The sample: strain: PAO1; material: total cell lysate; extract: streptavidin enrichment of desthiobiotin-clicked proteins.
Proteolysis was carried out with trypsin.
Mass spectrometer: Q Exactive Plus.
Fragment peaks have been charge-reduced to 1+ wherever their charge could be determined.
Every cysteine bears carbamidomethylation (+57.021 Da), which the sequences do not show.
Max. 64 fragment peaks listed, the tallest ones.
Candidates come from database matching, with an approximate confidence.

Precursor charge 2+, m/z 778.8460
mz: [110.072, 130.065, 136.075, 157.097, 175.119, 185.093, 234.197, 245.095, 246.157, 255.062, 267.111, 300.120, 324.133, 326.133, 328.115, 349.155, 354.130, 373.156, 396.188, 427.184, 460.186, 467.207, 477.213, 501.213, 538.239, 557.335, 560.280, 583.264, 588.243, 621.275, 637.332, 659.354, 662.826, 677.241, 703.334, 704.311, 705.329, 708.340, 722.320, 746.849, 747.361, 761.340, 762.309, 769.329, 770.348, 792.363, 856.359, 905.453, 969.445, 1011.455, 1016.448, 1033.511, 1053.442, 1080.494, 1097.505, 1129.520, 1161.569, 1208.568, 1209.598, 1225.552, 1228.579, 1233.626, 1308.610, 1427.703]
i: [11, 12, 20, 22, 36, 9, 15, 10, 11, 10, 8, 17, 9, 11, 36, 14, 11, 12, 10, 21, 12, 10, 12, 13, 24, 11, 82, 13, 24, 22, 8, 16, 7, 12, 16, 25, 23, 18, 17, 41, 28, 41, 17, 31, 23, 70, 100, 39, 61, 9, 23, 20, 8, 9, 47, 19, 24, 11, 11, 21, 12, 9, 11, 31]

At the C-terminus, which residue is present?
R, that is, arginine.

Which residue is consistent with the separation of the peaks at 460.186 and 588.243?
Subtraction gives 128.057, which matches the residue mass of glutamine (Q) (128.059).

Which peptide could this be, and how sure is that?
1. SPM(+15.99)QQISGENFM(+15.99)R 0.99

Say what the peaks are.
| m/z | ion |
|---|---|
| 157.097 | a2 |
| 175.119 | y1 |
| 185.093 | b2 |
| 373.156 | internal PM(+15.99)Q |
| 396.188 | b4-64 |
| 460.186 | b4 |
| 501.213 | internal PM(+15.99)QQ |
| 583.264 | y4 |
| 588.243 | b5 |
| 637.332 | b6-64 |
| 705.329 | y6-64 |
| 746.849 | precursor-64(2+) |
| 769.329 | y6 |
| 770.348 | b7-18 |
| 792.363 | y7-64 |
| 856.359 | y7 |
| 969.445 | y8 |
| 1033.511 | y9-64 |
| 1097.505 | y9 |
| 1161.569 | y10-64 |
| 1225.552 | y10 |

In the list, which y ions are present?
y1, y4, y6, y7, y8, y9 and y10.

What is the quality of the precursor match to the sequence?
Computed m/z 778.8452, giving +1.0 ppm error.

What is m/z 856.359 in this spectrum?
The annotation at m/z 856.359 is y7, which stands for the last 7 residues (SGENFMR), charge 1+.

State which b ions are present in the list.
b2, b4 and b5.